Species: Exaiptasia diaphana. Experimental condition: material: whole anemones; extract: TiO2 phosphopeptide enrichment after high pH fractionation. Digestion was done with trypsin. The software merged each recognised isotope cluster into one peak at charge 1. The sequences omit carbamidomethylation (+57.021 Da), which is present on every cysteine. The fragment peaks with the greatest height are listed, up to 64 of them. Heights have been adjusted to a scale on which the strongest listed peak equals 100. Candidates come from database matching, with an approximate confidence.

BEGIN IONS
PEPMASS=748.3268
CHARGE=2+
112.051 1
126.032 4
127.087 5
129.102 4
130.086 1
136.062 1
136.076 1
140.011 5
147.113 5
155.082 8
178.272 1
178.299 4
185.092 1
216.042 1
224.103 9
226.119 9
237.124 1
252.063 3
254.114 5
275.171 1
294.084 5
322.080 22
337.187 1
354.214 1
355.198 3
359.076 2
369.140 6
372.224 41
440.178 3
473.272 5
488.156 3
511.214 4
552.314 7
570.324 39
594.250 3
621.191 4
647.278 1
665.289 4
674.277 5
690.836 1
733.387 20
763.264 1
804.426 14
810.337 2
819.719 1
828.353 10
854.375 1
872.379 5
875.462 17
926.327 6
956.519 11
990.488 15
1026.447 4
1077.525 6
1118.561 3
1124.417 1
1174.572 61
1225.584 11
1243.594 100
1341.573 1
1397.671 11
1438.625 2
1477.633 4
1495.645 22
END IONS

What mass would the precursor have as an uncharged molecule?
From (m/z − 1.00728) × 2 we get 1494.639 Da.

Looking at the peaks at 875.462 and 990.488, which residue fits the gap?
The gap is 115.026, which matches aspartate (D), residue mass 115.027.

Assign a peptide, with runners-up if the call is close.
GPS(+79.97)PSDAAYPTPQK - 0.99

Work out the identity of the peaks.
1243.594: y12-H3PO4 | 1174.572: y11 | 372.224: y3 | 570.324: y5 | 1495.645: precursor | 322.080: b3 | 733.387: y6 | 875.462: y8 | 990.488: y9 | 804.426: y7 | 828.353: b9-H3PO4 | 224.103: b3-H3PO4 | 226.119: int PQ | 155.082: b2 | 552.314: y5-H2O | 1077.525: y10 | 926.327: b9 | 473.272: y4 | 147.113: y1 | 127.087: a2 | 294.084: a3 | 129.102: y1-H2O | 665.289: b8-H3PO4 | 621.191: b6 | 1026.447: b11-H3PO4 | 594.250: b7-H3PO4 | 488.156: b5-H2O | 355.198: y3-NH3 | 1438.625: y13 | 130.086: y1-NH3 | 354.214: y3-H2O | 185.092: int PS | 763.264: b8 | 275.171: y2 | 136.076: imm Y | 1341.573: y12

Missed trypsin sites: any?
None present.

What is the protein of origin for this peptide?
IST1 homolog (A0A913XP19), residues 299 to 312; the same sequence is also encoded elsewhere (other genes: 2).

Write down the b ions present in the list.
b2, b3, b6, b8 and b9.

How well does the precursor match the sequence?
The calculated m/z is 748.3269, so the error is -0.1 ppm.